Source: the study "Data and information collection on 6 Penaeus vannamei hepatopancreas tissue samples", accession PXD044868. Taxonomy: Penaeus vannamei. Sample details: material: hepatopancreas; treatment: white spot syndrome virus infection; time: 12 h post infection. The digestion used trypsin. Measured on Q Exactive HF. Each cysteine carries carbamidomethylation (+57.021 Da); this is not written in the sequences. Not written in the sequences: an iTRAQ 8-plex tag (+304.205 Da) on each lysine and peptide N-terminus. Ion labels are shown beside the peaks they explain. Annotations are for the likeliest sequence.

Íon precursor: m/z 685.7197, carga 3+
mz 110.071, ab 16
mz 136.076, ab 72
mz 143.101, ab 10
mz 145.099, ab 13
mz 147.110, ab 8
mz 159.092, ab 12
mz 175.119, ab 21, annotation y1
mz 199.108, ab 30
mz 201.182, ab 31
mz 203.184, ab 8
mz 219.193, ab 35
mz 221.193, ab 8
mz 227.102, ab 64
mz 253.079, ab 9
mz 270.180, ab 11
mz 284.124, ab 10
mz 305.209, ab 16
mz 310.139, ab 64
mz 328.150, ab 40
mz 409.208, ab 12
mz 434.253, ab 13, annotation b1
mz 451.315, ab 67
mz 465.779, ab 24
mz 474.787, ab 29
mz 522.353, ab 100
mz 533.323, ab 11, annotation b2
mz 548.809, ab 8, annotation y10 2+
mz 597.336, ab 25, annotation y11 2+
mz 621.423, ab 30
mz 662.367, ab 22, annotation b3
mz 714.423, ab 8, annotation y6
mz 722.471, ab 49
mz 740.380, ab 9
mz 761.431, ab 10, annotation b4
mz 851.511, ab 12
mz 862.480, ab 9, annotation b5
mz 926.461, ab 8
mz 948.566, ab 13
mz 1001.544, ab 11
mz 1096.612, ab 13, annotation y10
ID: EVEVTPPADVNINVVR, 90%
Calculated monoisotopic mass: 2054.1315 Da
Mass error: +2.8 ppm
Share of listed intensity explained: 15%
Measured neutral mass: 2054.137 Da